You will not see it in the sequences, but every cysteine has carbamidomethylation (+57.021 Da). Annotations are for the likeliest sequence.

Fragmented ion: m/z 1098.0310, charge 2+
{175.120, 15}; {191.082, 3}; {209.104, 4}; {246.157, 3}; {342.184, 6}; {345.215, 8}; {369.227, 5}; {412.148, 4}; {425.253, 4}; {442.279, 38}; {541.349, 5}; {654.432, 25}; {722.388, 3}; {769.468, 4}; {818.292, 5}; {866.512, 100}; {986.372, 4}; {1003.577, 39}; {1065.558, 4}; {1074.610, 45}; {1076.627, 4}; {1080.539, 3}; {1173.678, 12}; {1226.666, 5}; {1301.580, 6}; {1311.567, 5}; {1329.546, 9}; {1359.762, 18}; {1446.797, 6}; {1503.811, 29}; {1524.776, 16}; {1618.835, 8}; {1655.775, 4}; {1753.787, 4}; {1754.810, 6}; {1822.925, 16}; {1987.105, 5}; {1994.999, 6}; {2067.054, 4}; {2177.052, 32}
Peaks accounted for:
y1	175.120
y2	246.157
y4	442.279
y5	541.349
y6	654.432
y7	769.468
y8	866.512
y9	1003.577
y10	1074.610
y11	1173.678
y12	1359.762
y13	1446.797
y14	1503.811
y15	1618.835
y17	1822.925
y19	1994.999
b13	1329.546
b17	1753.787
y4-NH3	425.253
b5-H2O	412.148
b9-H2O	818.292
int. AH	209.104
ID: EAGDGFDGSWVAHPDLVPVAR (confident)
Modified residues: none; Precursor error: +1.4 ppm; Bonds covered: 16 of 20; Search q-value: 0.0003; Neutral mass: 2194.047 Da; Order not fixed by the main ion series: E1-A2, G3-D4, G5-F6, P18-V19

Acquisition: Source species: Streptomyces rimosus subsp. rimosus. Sample conditions: material: cells. Digestion enzyme: trypsin. The experiment used Q Exactive HF as its mass spectrometer. These are deconvoluted peaks, so an ion of higher charge, the precursor included, can appear at its 1+ m/z.